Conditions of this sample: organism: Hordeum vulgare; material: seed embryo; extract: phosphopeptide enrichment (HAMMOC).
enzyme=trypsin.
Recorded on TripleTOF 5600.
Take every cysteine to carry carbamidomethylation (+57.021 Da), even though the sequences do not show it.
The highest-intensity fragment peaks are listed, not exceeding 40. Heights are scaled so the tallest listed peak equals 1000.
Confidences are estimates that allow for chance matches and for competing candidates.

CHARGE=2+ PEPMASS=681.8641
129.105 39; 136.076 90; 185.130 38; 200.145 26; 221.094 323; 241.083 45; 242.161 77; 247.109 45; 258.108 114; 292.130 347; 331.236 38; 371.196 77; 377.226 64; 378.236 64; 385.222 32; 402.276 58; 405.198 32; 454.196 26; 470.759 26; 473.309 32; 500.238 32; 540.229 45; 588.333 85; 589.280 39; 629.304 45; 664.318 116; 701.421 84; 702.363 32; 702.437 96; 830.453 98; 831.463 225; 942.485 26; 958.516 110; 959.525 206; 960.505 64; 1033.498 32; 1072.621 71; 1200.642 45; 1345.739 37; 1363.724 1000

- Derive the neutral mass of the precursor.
  Neutral mass = 2 × (m/z − 1.00728) = 1361.714 Da.

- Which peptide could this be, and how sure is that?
  YGALQEIDAAIAK, very high, 99%

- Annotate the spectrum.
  {"imm. Y": 136.08, "b2": 221.09, "internal-DAA": 258.11, "b3": 292.13, "y3": 331.24, "internal-LQE": 371.20, "y4": 402.28, "y9-H2O++": 470.76, "y5": 473.31, "y6": 588.33, "y7": 701.42, "y8": 830.45, "y9": 958.52}

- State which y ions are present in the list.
  y3, y4, y5, y6, y7, y8 and y9.

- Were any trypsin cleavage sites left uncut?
  No site was missed.